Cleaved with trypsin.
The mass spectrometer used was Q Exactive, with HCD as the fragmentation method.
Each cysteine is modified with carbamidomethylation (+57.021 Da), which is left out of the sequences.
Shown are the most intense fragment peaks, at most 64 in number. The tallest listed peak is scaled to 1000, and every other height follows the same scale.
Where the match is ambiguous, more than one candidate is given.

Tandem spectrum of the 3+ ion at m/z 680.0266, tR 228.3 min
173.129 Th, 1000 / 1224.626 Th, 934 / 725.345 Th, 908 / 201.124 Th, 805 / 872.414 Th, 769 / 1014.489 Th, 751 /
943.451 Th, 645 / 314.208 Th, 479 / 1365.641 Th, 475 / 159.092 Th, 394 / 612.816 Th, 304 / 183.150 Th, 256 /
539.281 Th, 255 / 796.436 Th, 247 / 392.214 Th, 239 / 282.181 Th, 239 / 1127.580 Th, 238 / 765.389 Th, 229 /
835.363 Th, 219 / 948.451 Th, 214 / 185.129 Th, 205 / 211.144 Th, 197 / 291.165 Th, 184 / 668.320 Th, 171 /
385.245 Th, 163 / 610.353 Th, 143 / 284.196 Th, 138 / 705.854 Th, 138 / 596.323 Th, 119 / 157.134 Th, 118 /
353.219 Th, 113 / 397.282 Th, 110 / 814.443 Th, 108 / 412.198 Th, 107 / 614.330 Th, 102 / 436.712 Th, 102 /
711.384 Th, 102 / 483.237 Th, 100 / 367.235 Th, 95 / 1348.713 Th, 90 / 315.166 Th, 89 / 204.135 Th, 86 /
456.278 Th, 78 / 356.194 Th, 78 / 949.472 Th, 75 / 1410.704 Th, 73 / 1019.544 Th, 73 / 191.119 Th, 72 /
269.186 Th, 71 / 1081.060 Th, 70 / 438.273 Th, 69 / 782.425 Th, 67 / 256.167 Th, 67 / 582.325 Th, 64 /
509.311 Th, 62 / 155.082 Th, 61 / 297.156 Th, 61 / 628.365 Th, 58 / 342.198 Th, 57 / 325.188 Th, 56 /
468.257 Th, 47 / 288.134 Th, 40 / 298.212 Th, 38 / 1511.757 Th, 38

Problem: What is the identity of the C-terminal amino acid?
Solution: Lysine, symbol K.

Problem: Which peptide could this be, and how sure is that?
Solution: SLLAAATWPLAAFGEFTSGK
How sure: near certain, 99%

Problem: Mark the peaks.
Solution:
173.129: a(2)
1224.626: y(12)
725.345: y(7)
201.124: b(2)
872.414: y(8)
1014.489: y(10)
943.451: y(9)
314.208: b(3)
159.092: imm W
612.816: y(12)(2+)
183.150: internal-PL-CO
539.281: y(5)
796.436: b(8)-H2O
392.214: y(4)
282.181: internal-PLA
1127.580: y(11)
211.144: internal-PL
291.165: y(3)
668.320: y(6)
385.245: b(4)
610.353: b(7)-H2O
705.854: y(13)(2+)
353.219: internal-PLAA
814.443: b(8)
436.712: y(8)(2+)
367.235: b(4)-H2O
315.166: internal-AAAT
204.135: y(2)
456.278: b(5)
1410.704: y(13)
438.273: b(5)-H2O
256.167: internal-LAA
509.311: b(6)-H2O
628.365: b(7)
468.257: internal-WPLA
288.134: internal-TW
298.212: internal-LLA
1511.757: y(14)
Likely also present: ALVLLPGLSNLIDDISEEK (3+, m/z 680.38): b(2) 185.129, b(3) 284.196, b(4) 397.282, y(7) 835.363, y(8) 948.451